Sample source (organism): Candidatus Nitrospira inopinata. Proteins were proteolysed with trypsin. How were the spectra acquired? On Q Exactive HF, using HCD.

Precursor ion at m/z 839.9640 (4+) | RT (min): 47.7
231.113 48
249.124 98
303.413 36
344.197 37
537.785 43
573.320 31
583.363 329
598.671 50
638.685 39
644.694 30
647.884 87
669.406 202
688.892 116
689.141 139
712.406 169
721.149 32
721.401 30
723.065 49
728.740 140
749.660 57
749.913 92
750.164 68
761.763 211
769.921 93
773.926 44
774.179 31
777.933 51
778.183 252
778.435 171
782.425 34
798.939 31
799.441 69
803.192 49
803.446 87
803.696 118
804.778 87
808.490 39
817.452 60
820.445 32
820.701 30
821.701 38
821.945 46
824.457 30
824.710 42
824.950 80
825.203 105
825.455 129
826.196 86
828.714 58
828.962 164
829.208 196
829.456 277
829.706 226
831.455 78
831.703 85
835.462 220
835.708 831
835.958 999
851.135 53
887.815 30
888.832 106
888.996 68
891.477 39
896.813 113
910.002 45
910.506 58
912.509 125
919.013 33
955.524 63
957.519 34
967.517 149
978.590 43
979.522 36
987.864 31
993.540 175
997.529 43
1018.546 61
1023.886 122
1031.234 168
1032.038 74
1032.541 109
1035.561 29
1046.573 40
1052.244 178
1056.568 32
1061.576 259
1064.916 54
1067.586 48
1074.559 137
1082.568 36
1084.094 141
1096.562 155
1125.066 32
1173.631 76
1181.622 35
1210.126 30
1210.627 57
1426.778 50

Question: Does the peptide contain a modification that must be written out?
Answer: No.

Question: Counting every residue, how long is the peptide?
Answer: 30 residues in total.

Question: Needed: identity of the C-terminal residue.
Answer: Arginine (R).

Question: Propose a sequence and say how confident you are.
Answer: FTINEALREVPGVHVRDEEGLGIRPNIGIR
Match confidence: near certain

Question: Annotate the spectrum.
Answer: 835.958 p-NH3++++ isotope | 835.708 p-NH3++++ | 583.363 y11++ | 1061.576 b29+++ | 835.462 p-H2O++++ | 761.763 y21+++ | 669.406 y6 | 712.406 y13++ | 1096.562 b19++ | 967.517 b17++ | 1084.094 y20-NH3++ | 728.740 y20+++ | 1074.559 b9 | 1023.886 b28+++ | 803.696 y29++++ 2nd isotope | 896.813 b24+++ | 1032.541 b18++ isotope | 249.124 b2 | 769.921 y14++ | 749.913 y27++++ isotope | 803.446 y29++++ isotope | 647.884 y12++ | 804.778 y22+++ | 1173.631 b10 | 1032.038 b18++ | 750.164 y27++++ 2nd isotope | 888.996 y16-NH3++ | 910.506 b16++ isotope | 1210.627 b22++ isotope | 749.660 y27++++ | 777.933 y28++++ | 1426.778 b13 | 598.671 y16+++ | 803.192 y29++++ | 231.113 b2-H2O | 910.002 b16++ | 537.785 b9++ | 978.590 y9-NH3 | 1046.573 a9 | 344.197 b3-H2O | 1181.622 b21++ | 957.519 y17-NH3++ | 782.425 b14++ | 1125.066 b20++ | 1210.126 b22++ | 1035.561 y19-NH3++